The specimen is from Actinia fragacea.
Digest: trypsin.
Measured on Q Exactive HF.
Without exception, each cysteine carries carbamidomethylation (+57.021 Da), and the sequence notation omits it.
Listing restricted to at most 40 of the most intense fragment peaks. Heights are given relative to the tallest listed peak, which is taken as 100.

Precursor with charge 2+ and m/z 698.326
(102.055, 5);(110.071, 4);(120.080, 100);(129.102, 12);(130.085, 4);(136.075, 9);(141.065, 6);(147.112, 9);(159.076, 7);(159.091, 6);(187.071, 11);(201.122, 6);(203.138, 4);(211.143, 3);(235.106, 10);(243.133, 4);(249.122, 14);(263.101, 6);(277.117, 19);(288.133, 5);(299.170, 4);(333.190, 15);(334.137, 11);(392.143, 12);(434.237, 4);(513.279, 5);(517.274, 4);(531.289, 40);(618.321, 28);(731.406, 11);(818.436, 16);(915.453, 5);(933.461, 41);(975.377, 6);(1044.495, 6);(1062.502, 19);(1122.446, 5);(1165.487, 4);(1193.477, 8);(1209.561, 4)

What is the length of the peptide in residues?
Peptide length = 12 residues.

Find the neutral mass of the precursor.
It comes to 1394.637 Da, via (m/z − 1.00728) × 2.

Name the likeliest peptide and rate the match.
1. ADFEDSLSPTWK, near certain, 99%

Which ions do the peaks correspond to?
102.06 is Imm-E | 120.08 is Imm-F | 129.10 is y1-H2O | 130.09 is y1-NH3 | 147.11 is y1 | 159.08 is a2 | 159.09 is Imm-W | 187.07 is b2 | 201.12 is internal-SL | 235.11 is internal-DF-CO | 249.12 is internal-FE-CO | 263.10 is internal-DF | 277.12 is internal-FE | 288.13 is internal-TW | 333.19 is y2 | 334.14 is b3 | 392.14 is internal-DFE | 434.24 is y3 | 513.28 is y4-H2O | 531.29 is y4 | 618.32 is y5 | 731.41 is y6 | 818.44 is y7 | 915.45 is y8-H2O | 933.46 is y8 | 1044.50 is y9-H2O | 1062.50 is y9 | 1209.56 is y10

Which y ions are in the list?
y1, y2, y3, y4, y5, y6, y7, y8, y9 and y10.

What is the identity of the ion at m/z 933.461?
Peak at m/z 933.461, assigned y8: the last 8 residues (DSLSPTWK), charge 1+.